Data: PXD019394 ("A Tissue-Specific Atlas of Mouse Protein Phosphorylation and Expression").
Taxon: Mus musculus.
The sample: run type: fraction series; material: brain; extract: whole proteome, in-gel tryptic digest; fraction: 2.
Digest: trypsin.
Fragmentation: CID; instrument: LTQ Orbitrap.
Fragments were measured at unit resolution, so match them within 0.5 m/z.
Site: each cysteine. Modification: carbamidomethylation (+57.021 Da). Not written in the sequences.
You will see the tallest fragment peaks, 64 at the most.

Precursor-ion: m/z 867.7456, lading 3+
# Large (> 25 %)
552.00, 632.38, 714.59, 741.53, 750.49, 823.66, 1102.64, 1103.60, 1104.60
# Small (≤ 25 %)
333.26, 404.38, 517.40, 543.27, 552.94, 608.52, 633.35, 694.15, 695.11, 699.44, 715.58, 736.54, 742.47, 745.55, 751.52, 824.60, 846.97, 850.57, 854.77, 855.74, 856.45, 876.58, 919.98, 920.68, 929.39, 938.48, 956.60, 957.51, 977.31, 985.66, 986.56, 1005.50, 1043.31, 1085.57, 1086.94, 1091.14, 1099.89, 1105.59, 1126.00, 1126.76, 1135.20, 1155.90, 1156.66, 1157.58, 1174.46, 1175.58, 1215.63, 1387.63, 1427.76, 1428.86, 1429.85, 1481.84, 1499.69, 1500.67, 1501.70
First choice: EYYKN[+0.9840]GTVM[+15.9949]APDLPEMLDLAGTR
Posterior probability: 85%
Other contenders: none of these (15%)
Mods: deamidation on N5 and oxidation on M9
Theoretical neutral mass: 2600.2138 Da
Matched intensity: 60%
Cleavages seen: 12 of 22
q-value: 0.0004
From protein: Microtubule-associated protein 2 (Map2, P20357)
Position in protein: 796-818
Protein's organism: Mus musculus
Observed mass: 2600.215 Da
Residues whose order the peaks leave open: E1-N5, G6-V8, M9-A10, P11-D12, G21-R23
Matched peaks:
1102.64	y10
552.00	y10++
714.59	y13++
632.38	y6
823.66	y15++
1174.46	b10
1175.58	b10 isotope
1499.69	b13
1135.20	b20++
694.15	b12++
956.60	b8
1427.76	y13
745.55	y7
876.58	y8
985.66	b17++
1085.57	b9-H2O or y10-NH3
608.52	y11++
1500.67	b13 isotope
1157.58	b10-NH3
1428.86	y13 isotope
1099.89	b19++
1043.31	b18++
938.48	b8-H2O
1215.63	y11
1005.50	y9
517.40	y5
957.51	b8 isotope
1481.84	y14-NH3 or b13-H2O
404.38	y4
919.98	b16-H2O++
929.39	b16++
333.26	y3
1126.00	b20-H2O++
633.35	y6 isotope
699.44	b5